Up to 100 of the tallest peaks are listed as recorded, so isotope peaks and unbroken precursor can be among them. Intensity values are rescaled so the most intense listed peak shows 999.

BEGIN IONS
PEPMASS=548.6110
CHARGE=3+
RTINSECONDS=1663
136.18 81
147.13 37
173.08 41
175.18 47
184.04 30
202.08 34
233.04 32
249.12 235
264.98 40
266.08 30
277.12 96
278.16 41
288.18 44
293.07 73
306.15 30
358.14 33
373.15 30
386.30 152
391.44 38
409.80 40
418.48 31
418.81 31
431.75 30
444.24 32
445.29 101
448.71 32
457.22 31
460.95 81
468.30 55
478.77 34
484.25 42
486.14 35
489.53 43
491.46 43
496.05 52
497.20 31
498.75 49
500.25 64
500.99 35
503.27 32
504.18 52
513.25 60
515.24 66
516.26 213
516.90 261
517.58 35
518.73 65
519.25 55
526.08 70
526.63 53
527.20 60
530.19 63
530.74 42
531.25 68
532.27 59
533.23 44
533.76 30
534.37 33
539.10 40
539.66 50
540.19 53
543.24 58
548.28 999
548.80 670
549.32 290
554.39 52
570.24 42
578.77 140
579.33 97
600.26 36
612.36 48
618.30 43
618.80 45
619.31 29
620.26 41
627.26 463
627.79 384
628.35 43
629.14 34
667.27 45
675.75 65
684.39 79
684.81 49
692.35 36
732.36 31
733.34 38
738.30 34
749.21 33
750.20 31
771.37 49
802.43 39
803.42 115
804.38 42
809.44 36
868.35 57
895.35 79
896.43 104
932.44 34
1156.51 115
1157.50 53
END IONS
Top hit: LYNPPYSAQSHPAAK [99%]
Modifications: none; Chemical formula: C75H110N20O22; Monoisotopic mass: 1642.8104 Da; Precursor mass error: +0.5 ppm; Share of listed intensity explained: 21%; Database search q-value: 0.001; Organism: Homo sapiens; Precursor neutral mass: 1642.811 Da; Peptide ends: one end was not made by the enzyme; Residues whose order the peaks leave open: L1-Y2, Q9-H11, P12-A14
Explained peaks:
136.18: immonium Y
147.13: y1
249.12: a2
277.12: b2
373.15: b3-H2O
386.30: y4
448.71: y9^2+
530.19: y10^2+
578.77: y11^2+
627.26: y12^2+
684.39: y13^2+
738.30: y7
809.44: y8
896.43: y9
1156.51: y11
1157.50: y11 13C

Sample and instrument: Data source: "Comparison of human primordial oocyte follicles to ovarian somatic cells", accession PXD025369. Species of origin: Homo sapiens. Sample details: clinical group: ovarian surgery patients. The peptides result from digestion with trypsin. Run on Orbitrap Eclipse, fragmented with HCD. Fragment tolerance: 0.5 m/z.